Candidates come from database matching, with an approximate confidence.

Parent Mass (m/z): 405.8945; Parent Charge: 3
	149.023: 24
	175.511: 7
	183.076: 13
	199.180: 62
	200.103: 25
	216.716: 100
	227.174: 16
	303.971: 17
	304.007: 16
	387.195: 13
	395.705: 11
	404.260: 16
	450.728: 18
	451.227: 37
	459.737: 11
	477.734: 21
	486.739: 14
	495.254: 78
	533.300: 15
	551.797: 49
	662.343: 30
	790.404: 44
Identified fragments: [(404.26, "y3 +TRK"), (533.30, "y4 +E"), (662.34, "y5 +E"), (790.40, "y6 +Q"), (395.71, "y6^2"), (459.74, "y7^2 +Q"), (495.25, "y8^2 +A"), (551.80, "y9^2 +L"), (227.17, "b2 +LL"), (387.20, "y6-17^2"), (450.73, "y7-18^2"), (451.23, "y7-17^2"), (486.74, "y8-17^2"), (199.18, "a2"), (200.10, "AQ internal")]
Assignment: LLAQQEETRK, confident, 99%
Elemental formula: C51H90N16O18; Monoisotopic mass: 1214.6619 Da; Precursor error: -0.2 ppm; Cleavages seen: 7 of 9; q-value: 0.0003; Protein: Cyclic nucleotide-gated channel subunit alpha 1a (cnga1a, B8JHY6); Location: 618-627; Species: Danio rerio; Neutral mass: 1214.662 Da; Order taken from the database: T8-K10

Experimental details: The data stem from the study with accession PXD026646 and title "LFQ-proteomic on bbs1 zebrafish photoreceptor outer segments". The biological material was derived from Danio rerio. The sample: material: photoreceptor outer segments (retina); genotype: wild type sibling; time: adult, 5 months; extract: sucrose gradient enriched outer segments. Protease for the digest: trypsin. Which instrument and fragmentation? Q Exactive HF and HCD.